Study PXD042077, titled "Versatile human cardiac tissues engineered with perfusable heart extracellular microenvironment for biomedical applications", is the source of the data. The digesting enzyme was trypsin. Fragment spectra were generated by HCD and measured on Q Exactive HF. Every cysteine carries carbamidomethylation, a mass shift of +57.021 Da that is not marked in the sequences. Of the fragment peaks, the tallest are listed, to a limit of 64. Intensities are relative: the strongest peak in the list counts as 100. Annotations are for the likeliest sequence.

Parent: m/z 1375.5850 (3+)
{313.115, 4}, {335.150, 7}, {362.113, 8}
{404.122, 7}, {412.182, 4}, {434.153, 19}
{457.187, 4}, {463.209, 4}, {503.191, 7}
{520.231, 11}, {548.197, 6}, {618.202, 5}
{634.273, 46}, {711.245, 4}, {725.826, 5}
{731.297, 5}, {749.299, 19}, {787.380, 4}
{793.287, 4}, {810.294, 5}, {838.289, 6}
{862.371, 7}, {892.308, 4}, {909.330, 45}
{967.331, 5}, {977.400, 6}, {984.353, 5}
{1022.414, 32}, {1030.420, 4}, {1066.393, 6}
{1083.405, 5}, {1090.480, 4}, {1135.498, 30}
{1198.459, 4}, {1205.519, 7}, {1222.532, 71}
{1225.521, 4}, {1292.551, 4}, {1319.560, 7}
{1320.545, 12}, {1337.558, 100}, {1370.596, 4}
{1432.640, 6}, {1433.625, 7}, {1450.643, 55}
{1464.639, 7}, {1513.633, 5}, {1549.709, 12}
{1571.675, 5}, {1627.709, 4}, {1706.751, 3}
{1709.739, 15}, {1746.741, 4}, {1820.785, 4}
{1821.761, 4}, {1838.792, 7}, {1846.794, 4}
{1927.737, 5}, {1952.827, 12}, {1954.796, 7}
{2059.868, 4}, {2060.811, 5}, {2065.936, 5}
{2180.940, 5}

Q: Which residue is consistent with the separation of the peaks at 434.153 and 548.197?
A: Gap: 114.044 | Match: asparagine (N) | Residue mass: 114.043

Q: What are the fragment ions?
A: 335.15 -> y2 +CR, 463.21 -> y3 +Q, 520.23 -> y4 +G, 634.27 -> y5 +N, 749.30 -> y6 +D, 909.33 -> y7 +C, 1022.41 -> y8 +L, 1135.50 -> y9 +L, 1222.53 -> y10 +S, 1337.56 -> y11 +N(deam), 1450.64 -> y12 +L, 725.83 -> y12^2, 1549.71 -> y13 +V, 1709.74 -> y14 +C, 1838.79 -> y15 +E, 1952.83 -> y16 +N, 2180.94 -> y18 +DI, 434.15 -> b3 +CIC, 548.20 -> b4 +N, 984.35 -> b8, 1198.46 -> b10 +VD, 1030.42 -> b18^2, 731.30 -> y6-H2O, 892.31 -> y7-NH3, 1319.56 -> y11-H2O, 1432.64 -> y12-H2O, 1433.63 -> y12-NH3, 1820.79 -> y15-H2O, 1821.76 -> y15-NH3, 618.20 -> b5-NH3, 838.29 -> b7-NH3, 967.33 -> b8-NH3, 1066.39 -> b9-NH3, 362.11 -> CNS internal, 404.12 -> NEC internal, 503.19 -> NECV internal

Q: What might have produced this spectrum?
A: CICNSGYEVDSTGKNCVDINECVLN(deam)SLLCDNGQCR
ID confidence: confident
Competing matches: none found

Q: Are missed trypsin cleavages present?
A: The chain stayed uncut after K14, which makes 1.

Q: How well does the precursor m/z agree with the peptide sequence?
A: Using the theoretical m/z of 1375.5776, one obtains an error of +5.4 ppm.

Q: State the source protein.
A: Fibrillin-1 (FBN1, Q9TV36), residues 748 to 782 (other genes whose proteins hold it: 8).